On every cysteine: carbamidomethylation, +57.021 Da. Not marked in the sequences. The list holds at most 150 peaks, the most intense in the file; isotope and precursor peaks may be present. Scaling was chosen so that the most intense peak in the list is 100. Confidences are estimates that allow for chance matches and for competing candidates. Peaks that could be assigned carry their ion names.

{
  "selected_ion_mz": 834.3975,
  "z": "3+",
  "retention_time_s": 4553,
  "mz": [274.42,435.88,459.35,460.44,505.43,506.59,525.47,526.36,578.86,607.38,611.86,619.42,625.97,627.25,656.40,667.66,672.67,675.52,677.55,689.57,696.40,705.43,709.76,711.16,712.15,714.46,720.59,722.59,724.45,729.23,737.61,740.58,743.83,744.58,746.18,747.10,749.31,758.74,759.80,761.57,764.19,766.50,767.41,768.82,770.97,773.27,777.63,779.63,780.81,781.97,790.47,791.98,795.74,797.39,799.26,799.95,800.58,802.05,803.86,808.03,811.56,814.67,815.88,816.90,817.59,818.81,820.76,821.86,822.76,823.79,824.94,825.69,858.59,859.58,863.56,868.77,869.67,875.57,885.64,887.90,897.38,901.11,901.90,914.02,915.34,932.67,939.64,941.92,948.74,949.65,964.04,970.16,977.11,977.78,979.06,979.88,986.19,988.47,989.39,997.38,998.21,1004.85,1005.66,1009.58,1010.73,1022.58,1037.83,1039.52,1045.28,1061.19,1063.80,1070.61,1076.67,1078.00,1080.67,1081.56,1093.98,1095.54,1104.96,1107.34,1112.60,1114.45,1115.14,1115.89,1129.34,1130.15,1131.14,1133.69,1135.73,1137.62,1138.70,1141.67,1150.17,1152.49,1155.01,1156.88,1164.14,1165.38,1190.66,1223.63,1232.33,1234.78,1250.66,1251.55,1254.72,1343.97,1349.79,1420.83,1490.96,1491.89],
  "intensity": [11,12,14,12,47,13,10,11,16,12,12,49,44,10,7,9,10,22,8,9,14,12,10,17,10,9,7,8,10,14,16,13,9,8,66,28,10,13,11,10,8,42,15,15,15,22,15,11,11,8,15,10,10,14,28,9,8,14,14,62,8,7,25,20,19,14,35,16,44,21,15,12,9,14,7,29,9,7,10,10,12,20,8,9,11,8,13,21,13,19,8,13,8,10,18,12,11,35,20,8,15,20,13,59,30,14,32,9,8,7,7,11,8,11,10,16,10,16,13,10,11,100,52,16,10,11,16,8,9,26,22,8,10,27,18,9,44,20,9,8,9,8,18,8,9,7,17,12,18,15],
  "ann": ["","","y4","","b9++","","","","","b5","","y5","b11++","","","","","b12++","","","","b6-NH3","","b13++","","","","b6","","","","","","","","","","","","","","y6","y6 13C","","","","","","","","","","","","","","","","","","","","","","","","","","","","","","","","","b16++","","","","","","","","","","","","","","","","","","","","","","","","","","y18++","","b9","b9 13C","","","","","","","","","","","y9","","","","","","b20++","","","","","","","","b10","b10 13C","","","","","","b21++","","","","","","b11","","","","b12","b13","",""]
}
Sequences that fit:
* FQAFLN[+0.9840]GETQIVADEAFCNAVR, strong
Modified residues: deamidation on N6
Elemental formula: C110H165N29O36S
Calculated monoisotopic mass: 2500.1693 Da
Precursor mass error: +0.6 ppm
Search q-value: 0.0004
Protein match: Calcium-dependent secretion activator 2 (Cadps2, Q8BYR5)
Location: 129-150
Taxon: Mus musculus
Neutral mass: 2500.171 Da

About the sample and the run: The sample material stems from Mus musculus. Conditions of this sample: run type: fraction series; material: brain; extract: whole proteome, in-gel tryptic digest; fraction: 4. The proteins underwent trypsin digestion. Instrument and fragmentation method: LTQ Orbitrap, CID. Fragment masses are of low resolution, good to about 0.5 m/z.